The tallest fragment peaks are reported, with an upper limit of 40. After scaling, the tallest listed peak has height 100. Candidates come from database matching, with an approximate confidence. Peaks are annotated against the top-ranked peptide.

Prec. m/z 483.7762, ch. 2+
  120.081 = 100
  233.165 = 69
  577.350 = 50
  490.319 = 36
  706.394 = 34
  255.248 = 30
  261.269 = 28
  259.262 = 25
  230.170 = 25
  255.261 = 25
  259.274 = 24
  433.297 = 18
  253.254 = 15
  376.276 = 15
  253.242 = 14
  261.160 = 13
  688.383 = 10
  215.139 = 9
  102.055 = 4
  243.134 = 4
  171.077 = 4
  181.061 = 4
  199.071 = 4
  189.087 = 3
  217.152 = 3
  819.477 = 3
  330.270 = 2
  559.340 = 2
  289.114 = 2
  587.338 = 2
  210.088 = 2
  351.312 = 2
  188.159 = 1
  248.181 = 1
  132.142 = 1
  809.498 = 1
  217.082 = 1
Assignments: {"y1 +K[+229.1629]": 376.28, "y2 +G": 433.30, "y3 +G": 490.32, "y4 +S": 577.35, "y5 +E": 706.39, "y6 +L": 819.48, "b2 +FL": 261.16, "y4-H2O": 559.34, "y5-H2O": 688.38, "a2": 233.17, "internal ES-CO": 189.09, "internal ES-H2O": 199.07, "internal LE-CO": 215.14, "internal ES": 217.08, "internal LE": 243.13, "imm E": 102.06, "imm F": 120.08, "whole tag": 230.17}
Interpretation: FLESGGK[+229.1629], 99%
PTMs: a TMT 6/10/11-plex tag on K7 | Elemental formula: C41[13C]4H72N9[15N]O13 | Precursor mass error: -0.7 ppm | Intensity explained: 68% | Bond coverage: 6 of 6 | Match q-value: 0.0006

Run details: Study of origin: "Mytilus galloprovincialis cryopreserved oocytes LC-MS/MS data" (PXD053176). The sample under study is from Mytilus galloprovincialis. Sample conditions: material: oocytes; multiplexed conditions: seawater control, DMSO 1.5 M, ethylene glycol 1.5 M, each cryoprotectant with flash freezing or monitored slow freezing; fraction: 3. Enzymatic digestion was performed using trypsin. Recorded on LTQ Orbitrap Elite.